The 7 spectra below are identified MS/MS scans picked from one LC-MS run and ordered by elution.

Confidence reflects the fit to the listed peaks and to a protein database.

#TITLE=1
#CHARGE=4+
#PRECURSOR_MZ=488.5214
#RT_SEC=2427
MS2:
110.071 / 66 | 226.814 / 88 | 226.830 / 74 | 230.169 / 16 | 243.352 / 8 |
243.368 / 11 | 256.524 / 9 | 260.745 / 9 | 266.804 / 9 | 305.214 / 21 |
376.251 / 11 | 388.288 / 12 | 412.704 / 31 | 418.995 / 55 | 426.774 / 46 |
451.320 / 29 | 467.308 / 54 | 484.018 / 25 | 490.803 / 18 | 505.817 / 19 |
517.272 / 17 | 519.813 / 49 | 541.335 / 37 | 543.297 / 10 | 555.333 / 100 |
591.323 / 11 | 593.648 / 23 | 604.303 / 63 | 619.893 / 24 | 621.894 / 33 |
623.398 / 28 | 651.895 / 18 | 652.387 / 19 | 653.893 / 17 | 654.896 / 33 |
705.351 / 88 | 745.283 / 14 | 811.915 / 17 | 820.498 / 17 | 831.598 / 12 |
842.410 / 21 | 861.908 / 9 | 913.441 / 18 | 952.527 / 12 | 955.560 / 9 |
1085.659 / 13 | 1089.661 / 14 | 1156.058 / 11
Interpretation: (tmtpro)-DK(tmtpro)WAHTSVQDR - secure
Calculated mass: 1950.0569 Da; Precursor neutral mass: 1950.056 Da; Residues the ladder does not order: D1-K2, V8-R11
Fragment matches: 517.272 = y4, 604.303 = y5 +S, 705.351 = y6 +T, 842.410 = y7 +H, 913.441 = y8 +A, 426.774 = b2++ +(tmtpro)-DK(tmtpro), 519.813 = b3++ +W, 555.333 = b4++ +A, 412.704 = y7-H2O++, 484.018 = p-H2O++++, 110.071 = imm(H), 305.214 = intact tag

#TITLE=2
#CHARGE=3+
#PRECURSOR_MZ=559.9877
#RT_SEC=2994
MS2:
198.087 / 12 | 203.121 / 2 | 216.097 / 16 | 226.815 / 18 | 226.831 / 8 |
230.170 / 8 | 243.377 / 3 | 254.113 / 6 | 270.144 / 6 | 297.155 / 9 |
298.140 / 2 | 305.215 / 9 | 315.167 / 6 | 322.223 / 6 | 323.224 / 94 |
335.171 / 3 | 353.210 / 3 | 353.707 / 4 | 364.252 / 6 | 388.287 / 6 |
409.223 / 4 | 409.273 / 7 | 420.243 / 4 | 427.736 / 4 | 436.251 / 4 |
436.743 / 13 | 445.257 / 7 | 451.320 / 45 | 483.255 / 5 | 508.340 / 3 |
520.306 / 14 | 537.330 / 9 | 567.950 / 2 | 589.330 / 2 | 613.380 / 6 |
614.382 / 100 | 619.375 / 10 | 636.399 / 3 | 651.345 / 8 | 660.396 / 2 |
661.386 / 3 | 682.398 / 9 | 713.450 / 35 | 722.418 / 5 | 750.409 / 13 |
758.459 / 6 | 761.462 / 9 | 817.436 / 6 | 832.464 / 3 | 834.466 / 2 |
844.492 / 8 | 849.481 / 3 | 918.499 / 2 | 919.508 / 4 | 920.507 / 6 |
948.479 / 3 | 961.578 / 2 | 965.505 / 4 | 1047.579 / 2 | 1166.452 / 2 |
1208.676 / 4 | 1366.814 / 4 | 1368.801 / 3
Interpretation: (tmtpro)-NTVSQMVYK(tmtpro) - secure
Calculated mass: 1676.9417 Da; Precursor neutral mass: 1676.941 Da; Residues the ladder does not order: N1-T2, S4-Q5
Fragment matches: 451.320 = y1 +K(tmtpro), 614.382 = y2 +Y, 713.450 = y3 +V, 844.492 = y4 +M, 520.306 = b2 +(tmtpro)-NT, 619.375 = b3 +V, 834.466 = b5 +SQ, 965.505 = b6 +M, 817.436 = b5-NH3, 948.479 = b6-NH3, 297.155 = int(VSQ-H2O), 315.167 = int(VSQ), 305.215 = intact tag

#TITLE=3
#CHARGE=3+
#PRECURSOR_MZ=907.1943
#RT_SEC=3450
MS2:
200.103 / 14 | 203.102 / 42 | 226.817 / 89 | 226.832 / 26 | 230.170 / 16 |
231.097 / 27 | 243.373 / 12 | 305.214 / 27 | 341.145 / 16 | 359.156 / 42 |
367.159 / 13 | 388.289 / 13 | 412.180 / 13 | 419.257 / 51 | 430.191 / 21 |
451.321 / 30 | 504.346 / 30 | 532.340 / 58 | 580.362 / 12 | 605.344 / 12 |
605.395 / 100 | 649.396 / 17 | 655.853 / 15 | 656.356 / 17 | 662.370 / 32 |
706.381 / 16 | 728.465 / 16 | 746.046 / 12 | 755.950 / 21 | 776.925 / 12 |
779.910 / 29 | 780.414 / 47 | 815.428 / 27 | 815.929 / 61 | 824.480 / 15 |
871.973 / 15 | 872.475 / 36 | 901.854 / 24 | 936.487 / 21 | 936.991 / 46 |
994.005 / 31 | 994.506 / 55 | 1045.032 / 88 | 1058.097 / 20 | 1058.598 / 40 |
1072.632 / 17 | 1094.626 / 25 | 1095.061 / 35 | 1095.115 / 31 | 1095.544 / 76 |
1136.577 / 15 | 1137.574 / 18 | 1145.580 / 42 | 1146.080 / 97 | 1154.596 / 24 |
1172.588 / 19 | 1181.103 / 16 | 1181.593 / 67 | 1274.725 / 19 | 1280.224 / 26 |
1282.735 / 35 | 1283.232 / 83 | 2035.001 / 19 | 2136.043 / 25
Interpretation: (tmtpro)-NIPVGSTVHNVEMK(tmtpro)PGK(tmtpro) - secure
Calculated mass: 2718.5672 Da; Precursor neutral mass: 2718.561 Da; Residues the ladder does not order: P3-V4, G5-V8, E12-K14, P15-G16
Fragment matches: 451.321 = y1 +K(tmtpro), 605.395 = y3 +PG, 649.396 = y6++ +EMK(tmtpro), 755.950 = y8++ +NV, 824.480 = y9++ +H, 1094.626 = y15++, 419.257 = b1 +(tmtpro)-N, 532.340 = b2 +I, 728.465 = b4 +PV, 1072.632 = b8, 605.344 = b9++ +H, 662.370 = b10++ +N, 1058.097 = b14++, 504.346 = a2, 305.214 = intact tag, 1058.598 = b14++ isotope

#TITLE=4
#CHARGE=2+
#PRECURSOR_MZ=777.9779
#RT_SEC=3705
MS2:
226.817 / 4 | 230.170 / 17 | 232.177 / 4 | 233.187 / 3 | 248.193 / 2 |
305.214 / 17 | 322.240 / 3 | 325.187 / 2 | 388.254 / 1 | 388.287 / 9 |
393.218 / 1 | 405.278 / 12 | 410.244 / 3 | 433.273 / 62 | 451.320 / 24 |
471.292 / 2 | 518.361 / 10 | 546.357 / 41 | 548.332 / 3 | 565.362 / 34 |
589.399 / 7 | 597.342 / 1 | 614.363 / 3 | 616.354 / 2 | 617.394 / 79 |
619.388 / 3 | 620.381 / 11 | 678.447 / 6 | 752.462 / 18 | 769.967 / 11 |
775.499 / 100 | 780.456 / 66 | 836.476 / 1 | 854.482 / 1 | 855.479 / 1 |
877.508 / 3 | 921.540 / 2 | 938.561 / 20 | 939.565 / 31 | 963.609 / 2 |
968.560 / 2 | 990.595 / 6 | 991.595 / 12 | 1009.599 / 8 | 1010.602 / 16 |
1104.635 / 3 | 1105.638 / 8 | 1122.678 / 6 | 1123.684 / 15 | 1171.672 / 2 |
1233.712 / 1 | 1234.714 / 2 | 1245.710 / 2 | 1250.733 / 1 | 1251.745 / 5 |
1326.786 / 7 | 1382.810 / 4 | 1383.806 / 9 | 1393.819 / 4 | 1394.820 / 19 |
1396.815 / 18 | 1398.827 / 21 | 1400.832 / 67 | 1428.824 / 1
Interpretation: (tmtpro)-QLAYPINK(tmtpro) - secure
Calculated mass: 1553.9427 Da; Precursor neutral mass: 1553.941 Da; Residues the ladder does not order: none
Fragment matches: 451.320 = y1 +K(tmtpro), 565.362 = y2 +N, 678.447 = y3 +I, 775.499 = y4 +P, 388.254 = y4++, 938.561 = y5 +Y, 1009.599 = y6 +A, 1122.678 = y7 +L, 433.273 = b1 +(tmtpro)-Q, 546.357 = b2 +L, 617.394 = b3 +A, 780.456 = b4 +Y, 877.508 = b5 +P, 990.595 = b6 +I, 1104.635 = b7 +N, 548.332 = y2-NH3, 921.540 = y5-NH3, 405.278 = a1, 518.361 = a2, 589.399 = a3, 752.462 = a4, 325.187 = int(PIN), 305.214 = intact tag

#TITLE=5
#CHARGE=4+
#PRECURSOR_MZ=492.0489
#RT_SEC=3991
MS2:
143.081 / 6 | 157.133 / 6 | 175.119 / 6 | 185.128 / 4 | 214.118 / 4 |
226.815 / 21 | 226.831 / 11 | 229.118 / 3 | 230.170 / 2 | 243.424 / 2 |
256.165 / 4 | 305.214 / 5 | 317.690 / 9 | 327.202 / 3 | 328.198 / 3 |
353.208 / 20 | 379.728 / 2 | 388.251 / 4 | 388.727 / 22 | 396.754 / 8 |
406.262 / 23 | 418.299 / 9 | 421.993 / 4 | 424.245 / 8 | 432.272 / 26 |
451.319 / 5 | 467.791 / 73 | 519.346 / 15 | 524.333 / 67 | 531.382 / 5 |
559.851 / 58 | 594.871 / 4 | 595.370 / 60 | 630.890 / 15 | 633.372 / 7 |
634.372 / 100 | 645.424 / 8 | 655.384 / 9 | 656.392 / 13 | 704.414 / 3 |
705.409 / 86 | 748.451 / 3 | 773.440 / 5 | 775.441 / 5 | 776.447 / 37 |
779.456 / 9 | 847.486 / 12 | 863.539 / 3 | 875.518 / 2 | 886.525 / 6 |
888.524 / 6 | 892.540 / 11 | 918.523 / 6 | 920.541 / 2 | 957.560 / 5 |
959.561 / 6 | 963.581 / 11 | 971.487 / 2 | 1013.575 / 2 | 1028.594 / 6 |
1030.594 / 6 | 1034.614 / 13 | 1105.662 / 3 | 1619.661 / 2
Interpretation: (tmtpro)-TLDAAAALAAANK(tmtpro)R - secure
Calculated mass: 1964.1664 Da; Precursor neutral mass: 1964.166 Da; Residues the ladder does not order: A11-K13
Fragment matches: 175.119 = y1 +R, 396.754 = y4++ +ANK(tmtpro), 863.539 = y5 +A, 432.272 = y5++, 467.791 = y6++ +A, 524.333 = y7++ +L, 559.851 = y8++ +A, 595.370 = y9++ +A, 630.890 = y10++ +A, 406.262 = b1 +(tmtpro)-T, 519.346 = b2 +L, 634.372 = b3 +D, 705.409 = b4 +A, 776.447 = b5 +A, 847.486 = b6 +A, 918.523 = b7 +A, 748.451 = a5, 143.081 = int(AA), 157.133 = int(AL-CO), 185.128 = int(AL), 214.118 = int(AAA), 229.118 = int(LD), 256.165 = int(AAL), 327.202 = int(AAAL), 305.214 = intact tag

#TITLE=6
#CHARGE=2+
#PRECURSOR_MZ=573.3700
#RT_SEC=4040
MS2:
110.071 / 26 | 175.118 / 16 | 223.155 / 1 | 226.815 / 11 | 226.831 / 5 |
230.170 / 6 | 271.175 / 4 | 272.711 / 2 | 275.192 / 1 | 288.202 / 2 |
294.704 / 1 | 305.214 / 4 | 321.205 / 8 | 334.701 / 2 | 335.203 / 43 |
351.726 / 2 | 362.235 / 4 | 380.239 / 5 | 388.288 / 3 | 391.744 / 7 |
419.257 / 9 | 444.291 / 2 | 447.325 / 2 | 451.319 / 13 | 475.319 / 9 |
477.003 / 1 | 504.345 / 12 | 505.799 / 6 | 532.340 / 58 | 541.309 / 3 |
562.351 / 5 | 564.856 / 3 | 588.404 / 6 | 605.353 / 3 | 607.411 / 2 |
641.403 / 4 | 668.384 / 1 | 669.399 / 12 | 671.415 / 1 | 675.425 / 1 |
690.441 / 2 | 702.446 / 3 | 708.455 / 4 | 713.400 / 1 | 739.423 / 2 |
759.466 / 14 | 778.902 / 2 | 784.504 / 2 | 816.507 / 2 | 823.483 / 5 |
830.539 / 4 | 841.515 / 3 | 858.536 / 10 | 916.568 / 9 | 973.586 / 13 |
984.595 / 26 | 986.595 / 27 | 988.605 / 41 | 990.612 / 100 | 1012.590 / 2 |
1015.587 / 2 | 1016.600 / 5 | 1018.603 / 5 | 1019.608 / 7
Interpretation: (tmtpro)-GLINGVLR - probable
Calculated mass: 1144.7253 Da; Precursor neutral mass: 1144.725 Da; Residues the ladder does not order: none
Fragment matches: 175.118 = y1 +R, 288.202 = y2 +L, 444.291 = y4 +GV, 671.415 = y6 +IN, 784.504 = y7 +L, 362.235 = b1 +(tmtpro)-G, 475.319 = b2 +L, 588.404 = b3 +I, 702.446 = b4 +N, 759.466 = b5 +G, 858.536 = b6 +V, 271.175 = y2-NH3, 541.309 = y5-NH3, 841.515 = b6-NH3, 447.325 = a2, 830.539 = a6, 564.856 = p-NH3++, 305.214 = intact tag

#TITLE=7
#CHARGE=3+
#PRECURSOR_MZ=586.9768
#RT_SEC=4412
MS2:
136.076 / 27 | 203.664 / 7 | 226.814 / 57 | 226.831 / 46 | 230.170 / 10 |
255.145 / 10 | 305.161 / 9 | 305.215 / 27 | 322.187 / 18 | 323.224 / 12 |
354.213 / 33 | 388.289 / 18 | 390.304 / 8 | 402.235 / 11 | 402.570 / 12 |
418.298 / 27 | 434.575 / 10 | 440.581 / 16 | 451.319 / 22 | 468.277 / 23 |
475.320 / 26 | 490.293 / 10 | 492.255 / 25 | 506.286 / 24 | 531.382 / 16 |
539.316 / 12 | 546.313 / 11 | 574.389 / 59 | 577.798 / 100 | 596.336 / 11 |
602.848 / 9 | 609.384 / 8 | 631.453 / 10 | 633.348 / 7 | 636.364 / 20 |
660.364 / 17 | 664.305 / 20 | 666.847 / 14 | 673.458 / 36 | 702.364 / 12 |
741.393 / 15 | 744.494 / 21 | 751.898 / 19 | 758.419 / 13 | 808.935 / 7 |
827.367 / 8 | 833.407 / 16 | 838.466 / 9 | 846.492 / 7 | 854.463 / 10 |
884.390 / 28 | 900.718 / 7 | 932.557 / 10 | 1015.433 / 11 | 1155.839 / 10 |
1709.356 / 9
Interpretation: (tmtpro)-LGVVAMGYGDGYPR - secure
Calculated mass: 1757.9095 Da; Precursor neutral mass: 1757.909 Da; Residues the ladder does not order: G9-D10, G11-R14
Fragment matches: 492.255 = y4, 664.305 = y6 +GD, 827.367 = y7 +Y, 884.390 = y8 +G, 1015.433 = y9 +M, 418.298 = b1 +(tmtpro)-L, 475.320 = b2 +G, 574.389 = b3 +V, 673.458 = b4 +V, 744.494 = b5 +A, 932.557 = b7 +MG, 255.145 = y2-NH3, 390.304 = a1, 136.076 = imm(Y), 305.215 = intact tag

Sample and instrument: Digestion was done with trypsin. Instrument | Orbitrap Fusion Lumos.